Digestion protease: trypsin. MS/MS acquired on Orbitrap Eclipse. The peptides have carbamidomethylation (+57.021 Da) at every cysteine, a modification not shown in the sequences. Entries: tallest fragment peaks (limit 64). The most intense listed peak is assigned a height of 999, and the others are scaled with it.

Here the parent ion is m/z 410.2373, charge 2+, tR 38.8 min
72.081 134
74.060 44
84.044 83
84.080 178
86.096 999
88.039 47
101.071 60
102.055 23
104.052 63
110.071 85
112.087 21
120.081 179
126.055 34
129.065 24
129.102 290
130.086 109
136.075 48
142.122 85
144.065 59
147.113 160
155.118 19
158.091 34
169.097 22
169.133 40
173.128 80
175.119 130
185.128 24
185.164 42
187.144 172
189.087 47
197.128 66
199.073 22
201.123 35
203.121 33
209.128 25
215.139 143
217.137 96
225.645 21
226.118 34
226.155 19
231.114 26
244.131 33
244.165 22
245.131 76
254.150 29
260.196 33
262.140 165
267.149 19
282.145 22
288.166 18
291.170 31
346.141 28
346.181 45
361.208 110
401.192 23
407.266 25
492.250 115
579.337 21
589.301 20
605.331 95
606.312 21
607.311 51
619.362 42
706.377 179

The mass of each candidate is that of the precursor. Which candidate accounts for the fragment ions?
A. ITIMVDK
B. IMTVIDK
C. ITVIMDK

A
Matches (b and y ions) = 7 for A, 5 for B and 5 for C.

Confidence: 99%
Fragment matches:
y1 147.113
y2 262.140
y3 361.208
y4 492.250
y5 605.331
y6 706.377
b2 215.139
y1-H2O 129.102
y1-NH3 130.086
y2-H2O 244.131
b2-H2O 197.128
a2 187.144
int(MV-CO) 203.121
int(IM-CO) 217.137
int(MV) 231.114
int(IM) 245.131
int(MVD) 346.141
int(TIM) 346.181
Imm-V 72.081
Imm-T 74.060
Imm-K-NH3 84.080
Imm-L/I 86.096
Imm-D 88.039
Imm-M 104.052